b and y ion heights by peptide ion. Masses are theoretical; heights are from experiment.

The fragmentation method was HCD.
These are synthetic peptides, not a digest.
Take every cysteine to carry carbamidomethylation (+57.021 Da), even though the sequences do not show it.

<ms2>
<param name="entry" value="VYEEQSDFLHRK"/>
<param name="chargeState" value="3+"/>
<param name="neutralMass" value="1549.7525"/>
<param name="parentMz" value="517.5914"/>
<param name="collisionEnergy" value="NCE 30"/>
<mz>147.113 220.640 263.139 277.182 303.214 350.716 392.182 408.230 440.273 451.746 515.775 553.357 580.296 644.818 700.425 726.349 815.452 902.484 1030.543 1159.585</mz>
<RelativeIntensity>2 1 16 1 9 4 2 1 14 5 12 8 30 100 16 84 8 17 6 4</RelativeIntensity>
<label>"y1" "y3++" "b2" "y4++" "y2" "y5++" "b3" "y6++" "y3" "y7++" "y8++" "y4" "y9++" "y10++" "y5" "y11++" "y6" "y7" "y8" "y9"</label>
</ms2>

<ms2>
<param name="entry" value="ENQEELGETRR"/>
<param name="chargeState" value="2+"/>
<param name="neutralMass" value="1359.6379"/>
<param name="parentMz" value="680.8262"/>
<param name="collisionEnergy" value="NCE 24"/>
<mz>175.119 244.093 366.212 372.151 430.733 432.268 495.254 501.194 559.283 616.305 618.332 630.237 731.416 860.458 929.385 989.501 1186.533</mz>
<RelativeIntensity>33 5 7 4 28 46 6 4 12 100 7 11 22 12 11 7 24</RelativeIntensity>
<label>"y1" "b2" "y6++" "b3" "y7++" "y3" "y8++" "b4" "y9++" "y10++" "y5" "b5" "y6" "y7" "b8" "y8" "b10"</label>
</ms2>

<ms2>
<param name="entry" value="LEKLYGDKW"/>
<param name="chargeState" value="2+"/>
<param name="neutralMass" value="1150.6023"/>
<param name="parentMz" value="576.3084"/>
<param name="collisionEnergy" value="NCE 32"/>
<mz>205.097 243.134 333.192 371.229 391.198 448.219 455.245 484.313 505.241 519.766 647.376 668.304 781.388 819.425 909.483 947.520 1038.526</mz>
<RelativeIntensity>86 48 42 16 47 14 51 59 42 14 21 100 95 14 73 25 21</RelativeIntensity>
<label>"y1" "b2" "y2" "b3" "y6++" "y3" "y7++" "b4" "y4" "y8++" "b5" "y5" "y6" "b7" "y7" "b8" "y8"</label>
</ms2>

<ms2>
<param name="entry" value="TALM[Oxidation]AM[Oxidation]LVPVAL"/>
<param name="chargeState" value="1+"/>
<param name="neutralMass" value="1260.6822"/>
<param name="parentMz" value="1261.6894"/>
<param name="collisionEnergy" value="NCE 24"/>
<mz>203.139 286.176 399.260 433.212 498.329 504.249 611.413 651.284 758.448 764.368 829.485 863.437 960.489 976.521 1059.558 1089.605 1130.595</mz>
<RelativeIntensity>1 1 3 2 1 2 1 6 1 19 1 100 2 1 9 1 6</RelativeIntensity>
<label>"y2" "b3" "y4" "b4" "y5" "b5" "y6" "b6" "y7" "b7" "y8" "b8" "b9" "y9" "b10" "y10" "b11"</label>
</ms2>

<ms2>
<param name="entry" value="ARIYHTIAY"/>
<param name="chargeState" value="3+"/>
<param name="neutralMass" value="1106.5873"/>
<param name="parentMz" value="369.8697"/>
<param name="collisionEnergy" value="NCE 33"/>
<mz>182.081 228.146 253.118 321.180 341.230 371.703 428.245 463.764 504.293 641.352 742.399</mz>
<RelativeIntensity>84 8 3 100 6 87 6 3 68 55 17</RelativeIntensity>
<label>"y1" "b2" "y2" "b5++" "b3" "b6++" "b7++" "b8++" "b4" "b5" "b6"</label>
</ms2>

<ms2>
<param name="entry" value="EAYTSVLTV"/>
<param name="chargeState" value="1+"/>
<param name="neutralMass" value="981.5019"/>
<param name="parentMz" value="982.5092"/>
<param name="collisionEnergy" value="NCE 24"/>
<mz>219.134 332.218 364.150 431.286 465.198 518.318 552.230 619.366 651.298 764.383 782.429 865.430</mz>
<RelativeIntensity>4 6 8 4 18 9 19 13 81 100 9 55</RelativeIntensity>
<label>"y2" "y3" "b3" "y4" "b4" "y5" "b5" "y6" "b6" "b7" "y7" "b8"</label>
</ms2>

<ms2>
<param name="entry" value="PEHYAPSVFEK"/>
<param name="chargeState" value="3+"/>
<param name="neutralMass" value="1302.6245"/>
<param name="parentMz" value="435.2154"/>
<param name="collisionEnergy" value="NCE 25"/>
<mz>147.113 182.584 212.116 227.103 261.650 264.116 276.155 299.635 348.161 353.692 364.162 389.211 391.677 423.224 441.211 522.292 527.225 539.272 579.267 598.262 603.793 609.324 706.377 777.414 782.347 881.415 940.477</mz>
<RelativeIntensity>9 1 1 1 1 34 5 51 4 100 36 3 4 18 1 11 27 1 1 32 2 23 73 3 4 3 1</RelativeIntensity>
<label>"y1" "b3++" "y3++" "b2" "y4++" "b4++" "y2" "b5++" "b6++" "y6++" "b3" "y7++" "b7++" "y3" "b8++" "y4" "b4" "y9++" "b10++" "b5" "y10++" "y5" "y6" "y7" "b7" "b8" "y8"</label>
</ms2>

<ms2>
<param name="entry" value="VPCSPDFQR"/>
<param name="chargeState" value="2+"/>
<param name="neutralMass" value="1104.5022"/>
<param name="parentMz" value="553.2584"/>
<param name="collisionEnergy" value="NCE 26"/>
<mz>175.119 197.128 303.178 331.666 357.159 375.182 444.191 450.246 455.198 503.724 565.273 656.271 662.326 749.358 803.339 909.388 931.398 1006.441</mz>
<RelativeIntensity>1 5 1 1 4 1 3 4 4 100 1 1 13 12 1 15 1 3</RelativeIntensity>
<label>"y1" "b2" "y2" "y5++" "b3" "y6++" "b4" "y3" "y7++" "y8++" "y4" "b6" "y5" "y6" "b7" "y7" "b8" "y8"</label>
</ms2>